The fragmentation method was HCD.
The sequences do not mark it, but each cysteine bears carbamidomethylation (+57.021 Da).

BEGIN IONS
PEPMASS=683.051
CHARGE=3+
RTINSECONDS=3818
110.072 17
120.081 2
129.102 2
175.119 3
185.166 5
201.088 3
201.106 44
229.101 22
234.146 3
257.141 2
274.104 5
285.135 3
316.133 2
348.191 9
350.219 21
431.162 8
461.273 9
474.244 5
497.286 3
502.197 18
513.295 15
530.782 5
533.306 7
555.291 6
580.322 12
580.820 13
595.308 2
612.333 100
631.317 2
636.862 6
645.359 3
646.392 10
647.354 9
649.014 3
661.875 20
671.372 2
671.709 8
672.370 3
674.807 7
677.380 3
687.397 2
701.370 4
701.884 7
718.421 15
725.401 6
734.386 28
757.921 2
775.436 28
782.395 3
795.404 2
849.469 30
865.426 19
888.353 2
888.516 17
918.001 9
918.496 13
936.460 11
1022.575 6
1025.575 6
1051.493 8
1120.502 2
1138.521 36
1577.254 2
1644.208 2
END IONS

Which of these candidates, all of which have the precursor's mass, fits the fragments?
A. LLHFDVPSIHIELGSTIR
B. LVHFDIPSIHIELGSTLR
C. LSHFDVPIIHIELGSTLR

LVHFDIPSIHIELGSTLR (B).

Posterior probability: 0.99
Peaks accounted for:
m/z 110.072: immonium H
m/z 120.081: immonium F
m/z 175.119: y1
m/z 185.166: a2
m/z 350.219: b3
m/z 497.286: b4
m/z 513.295: y9 2+
m/z 533.306: y5
m/z 580.322: b10 2+
m/z 580.820: b10 2+ iso1
m/z 612.333: y16 3+
m/z 636.862: b11 2+
m/z 645.359: y17 3+
m/z 646.392: y6
m/z 661.875: y12 2+
m/z 677.380: prec-NH3 3+
m/z 701.370: b12 2+
m/z 718.421: y13 2+
m/z 725.401: b6
m/z 757.921: b13 2+
m/z 775.436: y7
m/z 849.469: y15 2+
m/z 888.516: y8
m/z 918.001: y16 2+
m/z 918.496: y16 2+ iso1
m/z 1022.575: b9
m/z 1025.575: y9